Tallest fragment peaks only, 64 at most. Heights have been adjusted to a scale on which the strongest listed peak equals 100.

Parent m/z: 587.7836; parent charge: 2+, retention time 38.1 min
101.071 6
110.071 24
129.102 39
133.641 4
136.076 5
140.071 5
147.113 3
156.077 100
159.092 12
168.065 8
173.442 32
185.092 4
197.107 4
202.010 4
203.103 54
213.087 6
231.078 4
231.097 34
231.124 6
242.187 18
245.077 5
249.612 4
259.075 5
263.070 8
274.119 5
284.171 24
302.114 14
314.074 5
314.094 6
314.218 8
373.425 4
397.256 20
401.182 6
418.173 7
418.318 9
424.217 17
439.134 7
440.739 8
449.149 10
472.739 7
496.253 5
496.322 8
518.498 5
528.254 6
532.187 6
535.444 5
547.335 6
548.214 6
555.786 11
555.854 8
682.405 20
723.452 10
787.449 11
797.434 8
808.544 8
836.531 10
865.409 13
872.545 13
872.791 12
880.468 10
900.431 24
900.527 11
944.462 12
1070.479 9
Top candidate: TEM[Oxidation]DWVLKH
Conf.: confident, 99%
Modified residues: oxidation on M3; Precursor error: +3.2 ppm; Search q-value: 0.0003; From protein: Heterogeneous nuclear ribonucleoprotein F (HNRNPF, P52597); Residues: 91-99; Precursor neutral mass: 1173.553 Da
Interpreted peaks: y1 156.077 | a2 203.103 | b2 231.097 | y2 284.171 | imm(H) 110.071 | y3 397.256 | y5 682.405 | int LK 242.187 | int DW 302.114 | y7 944.462 | imm(W) 159.092 | precursor-CH4SO^2 555.786 | int M[Oxidation]DW 449.149 | y7-CH4SO 880.468 | int M[Oxidation]D 263.070 | y4 496.322 | y7-CH4SO^2 440.739 | y6 797.434 | y7^2 472.739 | int M[Oxidation]DWV 548.214 | b2-H2O 213.087 | int DWV 401.182 | y8-H2O^2 528.254 | int DW-CO 274.119

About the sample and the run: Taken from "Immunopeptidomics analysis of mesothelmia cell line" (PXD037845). The material is from Homo sapiens. A protease was not used on the sample before the peptides were measured. Measurements were performed with Orbitrap Fusion as the instrument.